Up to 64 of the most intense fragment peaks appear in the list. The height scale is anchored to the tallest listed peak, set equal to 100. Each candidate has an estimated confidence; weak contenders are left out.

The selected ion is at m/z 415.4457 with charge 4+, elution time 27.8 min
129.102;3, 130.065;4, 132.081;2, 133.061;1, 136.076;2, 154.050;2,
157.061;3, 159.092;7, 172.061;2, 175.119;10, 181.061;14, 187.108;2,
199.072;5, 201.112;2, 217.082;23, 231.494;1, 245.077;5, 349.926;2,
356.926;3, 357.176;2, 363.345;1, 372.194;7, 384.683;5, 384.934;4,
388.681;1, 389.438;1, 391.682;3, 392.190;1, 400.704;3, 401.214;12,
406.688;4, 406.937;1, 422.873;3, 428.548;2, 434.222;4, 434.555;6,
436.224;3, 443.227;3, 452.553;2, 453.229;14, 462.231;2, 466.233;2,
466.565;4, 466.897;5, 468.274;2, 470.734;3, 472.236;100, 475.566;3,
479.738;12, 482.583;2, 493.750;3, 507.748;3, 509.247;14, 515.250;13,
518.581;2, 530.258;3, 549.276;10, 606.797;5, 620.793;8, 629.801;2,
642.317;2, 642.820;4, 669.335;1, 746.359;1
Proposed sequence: DEGGWRSANREPER, firm, 99%
Precursor error: -1.2 ppm
Matched intensity: 63%
Bonds covered: 11 of 13
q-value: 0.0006
Protein's organism: Trichoplusia ni
Neutral mass: 1657.754 Da
What each peak is: y_12+++ (472.236), a_2 (217.082), y_11+++ (453.229), y_13+++ (515.250), y_8++ (479.738), y_3 (401.214), y_1 (175.119), y_9-NH3++ (549.276), y_9+++ (372.194), immonium W (159.092), y_10+++ iso1 (434.555), b_2 (245.077), y_10+++ (434.222), y_6++ (400.704), y_4 (530.258), y_8-H2O++ (470.734), y_7++ (436.224), y_3++ (201.112), y_10-NH3++ (642.317), y_6-NH3++ (392.190), y_5-NH3 (669.335)

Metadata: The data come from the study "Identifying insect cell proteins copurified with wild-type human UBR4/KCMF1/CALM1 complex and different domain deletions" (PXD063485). The material is from Trichoplusia ni. Experimental condition: strain: High Five cells; material: purified recombinant human UBR4/KCMF1/CALM1 complex with copurified insect proteins; extract: HisTrap affinity and size-exclusion purification. The digestion used Asp-N. Which instrument and fragmentation? Orbitrap Exploris 480 and HCD.